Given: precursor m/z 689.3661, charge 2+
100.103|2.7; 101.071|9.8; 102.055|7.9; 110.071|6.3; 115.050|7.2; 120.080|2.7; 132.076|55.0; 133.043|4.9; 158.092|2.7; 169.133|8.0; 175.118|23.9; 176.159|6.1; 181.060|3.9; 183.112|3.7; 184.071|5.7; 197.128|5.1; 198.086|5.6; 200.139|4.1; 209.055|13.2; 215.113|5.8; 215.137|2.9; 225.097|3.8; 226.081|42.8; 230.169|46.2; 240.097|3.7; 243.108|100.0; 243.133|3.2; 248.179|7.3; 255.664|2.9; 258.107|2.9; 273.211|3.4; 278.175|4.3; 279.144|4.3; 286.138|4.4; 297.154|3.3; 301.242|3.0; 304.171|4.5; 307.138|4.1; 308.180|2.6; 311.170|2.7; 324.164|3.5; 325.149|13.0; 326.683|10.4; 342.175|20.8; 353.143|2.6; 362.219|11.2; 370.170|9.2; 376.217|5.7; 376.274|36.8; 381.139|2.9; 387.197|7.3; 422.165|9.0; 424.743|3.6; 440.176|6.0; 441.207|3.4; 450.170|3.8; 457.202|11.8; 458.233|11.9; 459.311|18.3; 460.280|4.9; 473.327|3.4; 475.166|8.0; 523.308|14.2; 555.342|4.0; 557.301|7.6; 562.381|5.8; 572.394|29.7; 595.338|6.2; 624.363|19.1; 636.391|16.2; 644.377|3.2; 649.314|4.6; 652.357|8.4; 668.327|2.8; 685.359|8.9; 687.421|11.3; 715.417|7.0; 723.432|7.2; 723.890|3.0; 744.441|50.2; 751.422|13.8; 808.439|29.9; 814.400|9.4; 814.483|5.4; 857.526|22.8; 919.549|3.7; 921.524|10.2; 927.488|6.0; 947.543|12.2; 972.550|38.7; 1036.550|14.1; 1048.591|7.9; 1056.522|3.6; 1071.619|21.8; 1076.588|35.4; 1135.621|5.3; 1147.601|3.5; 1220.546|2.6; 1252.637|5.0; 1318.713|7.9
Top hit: NQVDLGDLM[+15.9949]K[+229.1629]
Estimated confidence: 99%
PTMs: oxidation on M9 and a TMT 6/10/11-plex tag on K10
Formula: C55[13C]4H101N14[15N]O20S
Error: +0.3 ppm
Intensity explained: 54%
Backbone bonds with an ion: 8 of 9
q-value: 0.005
Species: Nematostella vectensis
Precursor neutral mass: 1376.718 Da
Residues whose order the peaks leave open: N1-Q2
Ion assignments:
376.27 y1 +K[+229.1629]
523.31 y2 +M[+15.9949]
636.39 y3 +L
751.42 y4 +D
808.44 y5 +G
921.52 y6 +L
1036.55 y7 +D
1135.62 y8 +V
243.11 b2 +NQ
342.18 b3 +V
457.20 b4 +D
459.31 y2-64
572.39 y3-64
687.42 y4-64
744.44 y5-64
857.53 y6-64
972.55 y7-64
1071.62 y8-64
225.10 b2-18
226.08 b2-17
324.16 b3-18
325.15 b3-17
440.18 b4-17
215.11 a2
286.14 internal DLG
101.07 imm Q
230.17 whole tag

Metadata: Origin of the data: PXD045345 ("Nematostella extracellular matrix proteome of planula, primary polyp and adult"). Species sampled: Nematostella vectensis. Recorded for this sample: material: decellularized mesoglea (extracellular matrix). Digestion was done with trypsin. Instrument of acquisition: Q Exactive.